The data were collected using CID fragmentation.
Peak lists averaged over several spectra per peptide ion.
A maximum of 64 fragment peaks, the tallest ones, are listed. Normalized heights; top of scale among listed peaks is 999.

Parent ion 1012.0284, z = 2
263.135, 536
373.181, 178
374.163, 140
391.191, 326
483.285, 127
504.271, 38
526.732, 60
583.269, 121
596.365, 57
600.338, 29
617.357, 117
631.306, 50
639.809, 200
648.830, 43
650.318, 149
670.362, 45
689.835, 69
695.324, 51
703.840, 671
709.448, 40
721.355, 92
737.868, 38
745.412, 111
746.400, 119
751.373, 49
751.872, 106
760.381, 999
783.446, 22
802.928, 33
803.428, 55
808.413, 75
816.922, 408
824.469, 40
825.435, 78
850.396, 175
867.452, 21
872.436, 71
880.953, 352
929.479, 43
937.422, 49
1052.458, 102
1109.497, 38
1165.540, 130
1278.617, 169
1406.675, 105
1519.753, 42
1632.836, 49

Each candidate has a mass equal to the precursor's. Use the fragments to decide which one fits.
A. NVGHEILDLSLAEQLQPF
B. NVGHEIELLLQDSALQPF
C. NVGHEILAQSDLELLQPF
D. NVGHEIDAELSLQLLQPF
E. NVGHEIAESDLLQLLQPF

E. The number of matched b and y ions is 10 for A, 10 for B, 14 for C, 18 for D and 23 for E.

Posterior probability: 99%
Matched peaks: y2 at 263.135, y3-H2O at 373.181, y3-NH3 at 374.163, y3 at 391.191, int. QLLQ at 483.285, y4 at 504.271, b10²⁺ at 526.732, b11²⁺ at 583.269, y5-NH3 at 600.338, y5 at 617.357, b12-NH3²⁺ at 631.306, b12²⁺ at 639.809, b6 at 650.318, b13-NH3²⁺ at 695.324, b13²⁺ at 703.840, b7 at 721.355, y6 at 745.412, b14-H2O²⁺ at 751.373, b14-NH3²⁺ at 751.872, b14²⁺ at 760.381, b15-NH3²⁺ at 808.413, b15²⁺ at 816.922, b8 at 850.396, b16-NH3²⁺ at 872.436, b16²⁺ at 880.953, b17²⁺ at 929.479, b9 at 937.422, b10 at 1052.458, b11 at 1165.540, b12 at 1278.617, b13 at 1406.675, b14 at 1519.753, b15 at 1632.836